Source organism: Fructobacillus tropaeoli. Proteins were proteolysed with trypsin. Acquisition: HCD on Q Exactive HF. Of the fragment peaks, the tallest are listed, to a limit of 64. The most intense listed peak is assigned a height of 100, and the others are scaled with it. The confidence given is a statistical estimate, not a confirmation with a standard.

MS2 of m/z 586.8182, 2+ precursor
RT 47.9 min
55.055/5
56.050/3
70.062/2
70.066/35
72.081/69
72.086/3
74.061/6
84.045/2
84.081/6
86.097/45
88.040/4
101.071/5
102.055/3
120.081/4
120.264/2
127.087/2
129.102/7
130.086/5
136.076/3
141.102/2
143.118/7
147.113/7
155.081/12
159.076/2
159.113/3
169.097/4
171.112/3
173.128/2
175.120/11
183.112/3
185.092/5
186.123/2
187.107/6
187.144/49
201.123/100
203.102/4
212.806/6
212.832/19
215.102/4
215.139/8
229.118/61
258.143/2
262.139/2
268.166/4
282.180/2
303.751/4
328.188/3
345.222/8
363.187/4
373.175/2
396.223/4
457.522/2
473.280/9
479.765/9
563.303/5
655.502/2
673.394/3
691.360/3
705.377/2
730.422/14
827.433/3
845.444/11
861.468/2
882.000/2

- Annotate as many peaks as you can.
  y1 +R = 175.120, y3 +GI = 345.222, y4 +Q = 473.280, y6 +SI = 673.394, y7 +G = 730.422, y8 +D = 845.444, b2 +DL = 229.118, b3 +V = 328.188, y8-H2O = 827.433, a1 = 88.040, a2 = 201.123, int. GI-CO = 143.118, int. GI = 171.112, int. VD-CO = 187.107, int. VD = 215.102, int. GSI = 258.143, V immonium = 72.081, Q-NH3 immonium = 84.045, L/I immonium = 86.097, Q immonium = 101.071

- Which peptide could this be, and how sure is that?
  DLVDGSIQGIR - 99%
Probably co-isolated: TLPGIQSLTDK, charge 2, m/z 586.83; its peaks: y1 = 147.113, b2 = 215.139, y2 = 262.139, y3 = 363.187, y5 = 563.303, y6 = 691.360, y8 = 861.468